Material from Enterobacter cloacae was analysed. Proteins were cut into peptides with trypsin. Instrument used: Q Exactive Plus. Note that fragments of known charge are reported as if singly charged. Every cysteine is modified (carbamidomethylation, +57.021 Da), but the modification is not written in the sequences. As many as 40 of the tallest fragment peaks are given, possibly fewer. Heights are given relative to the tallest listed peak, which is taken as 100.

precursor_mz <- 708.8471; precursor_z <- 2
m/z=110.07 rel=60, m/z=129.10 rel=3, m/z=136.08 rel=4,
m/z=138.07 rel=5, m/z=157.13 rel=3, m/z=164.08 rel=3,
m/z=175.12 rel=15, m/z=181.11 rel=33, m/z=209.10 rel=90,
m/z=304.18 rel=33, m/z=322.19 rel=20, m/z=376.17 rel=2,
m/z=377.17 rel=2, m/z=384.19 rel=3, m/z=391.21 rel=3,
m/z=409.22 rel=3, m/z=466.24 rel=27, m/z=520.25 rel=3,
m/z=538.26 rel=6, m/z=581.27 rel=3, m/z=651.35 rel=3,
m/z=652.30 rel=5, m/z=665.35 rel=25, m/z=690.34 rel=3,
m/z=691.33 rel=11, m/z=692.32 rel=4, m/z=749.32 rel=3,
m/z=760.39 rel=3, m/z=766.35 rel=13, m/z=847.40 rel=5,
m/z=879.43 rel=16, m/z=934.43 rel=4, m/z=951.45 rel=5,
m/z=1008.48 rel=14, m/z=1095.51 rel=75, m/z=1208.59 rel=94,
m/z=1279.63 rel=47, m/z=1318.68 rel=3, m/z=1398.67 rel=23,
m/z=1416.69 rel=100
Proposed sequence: HAISEINADYQR [0.99]
Mods: none | Elemental formula: C60H93N19O21 | Matched intensity: 87% | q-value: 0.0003 | Measured neutral mass: 1415.680 Da | Residues whose order the peaks leave open: Y10-Q11
Fragment matches: y1 +R = 175.12; y3 +YQ = 466.24; y4 +D = 581.27; y5 +A = 652.30; y6 +N = 766.35; y7 +I = 879.43; y8 +E = 1008.48; y9 +S = 1095.51; y10 +I = 1208.59; y11 +A = 1279.63; b2 +HA = 209.10; b3 +I = 322.19; b4 +S = 409.22; b5 +E = 538.26; b6 +I = 651.35; b9 +NAD = 951.45; y6-NH3 = 749.32; b3-H2O = 304.18; b4-H2O = 391.21; b5-H2O = 520.25; b9-NH3 = 934.43; a2 = 181.11; prec = 1416.69; imm. H = 110.07; imm. Y = 136.08